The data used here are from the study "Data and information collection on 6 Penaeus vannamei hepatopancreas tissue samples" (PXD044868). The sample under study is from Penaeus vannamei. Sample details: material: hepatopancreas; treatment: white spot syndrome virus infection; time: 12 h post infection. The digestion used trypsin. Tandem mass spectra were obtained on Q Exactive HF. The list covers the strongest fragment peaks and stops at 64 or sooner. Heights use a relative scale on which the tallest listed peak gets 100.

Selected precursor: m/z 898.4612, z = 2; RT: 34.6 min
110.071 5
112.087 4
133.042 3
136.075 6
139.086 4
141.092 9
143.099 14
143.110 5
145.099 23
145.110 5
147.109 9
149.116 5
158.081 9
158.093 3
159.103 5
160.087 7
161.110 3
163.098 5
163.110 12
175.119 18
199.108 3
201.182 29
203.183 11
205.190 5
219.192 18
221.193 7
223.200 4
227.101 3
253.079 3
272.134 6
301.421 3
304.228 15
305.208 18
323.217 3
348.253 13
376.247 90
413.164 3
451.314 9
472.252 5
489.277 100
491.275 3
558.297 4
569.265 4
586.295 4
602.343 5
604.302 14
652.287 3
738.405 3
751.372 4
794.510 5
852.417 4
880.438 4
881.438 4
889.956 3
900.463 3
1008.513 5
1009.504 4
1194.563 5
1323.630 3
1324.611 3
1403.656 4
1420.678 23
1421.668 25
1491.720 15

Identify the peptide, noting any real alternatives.
[iTRAQ8plex]-APEGEGVTFN[Deamidated]SLNR
Match confidence: 0.99

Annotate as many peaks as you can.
[(112.087, "imm. R-NH3"), (158.093, "y1-NH3"), (175.119, "y1"), (199.108, "internal-PE-CO"), (227.101, "internal-PE"), (272.134, "y2-NH3"), (348.253, "a1"), (376.247, "b1"), (413.164, "internal-PEGE"), (472.252, "y4-NH3"), (489.277, "y4"), (586.295, "y5-H2O"), (602.343, "b3"), (604.302, "y5"), (751.372, "y6"), (852.417, "y7"), (889.956, "precursor-NH3++"), (1008.513, "y9"), (1194.563, "y11"), (1323.630, "y12"), (1403.656, "y13-NH3"), (1420.678, "y13")]

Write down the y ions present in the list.
y1, y4, y5, y6, y7, y9, y11, y12 and y13.

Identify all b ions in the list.
b1 and b3.

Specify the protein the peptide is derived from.
Serine proteinase inhibitor 6 (C7M84_023697, A0A3R7MQC8), residues 225 to 238.

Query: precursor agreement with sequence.
The calculated value is m/z 898.4600, and the resulting error is +1.3 ppm.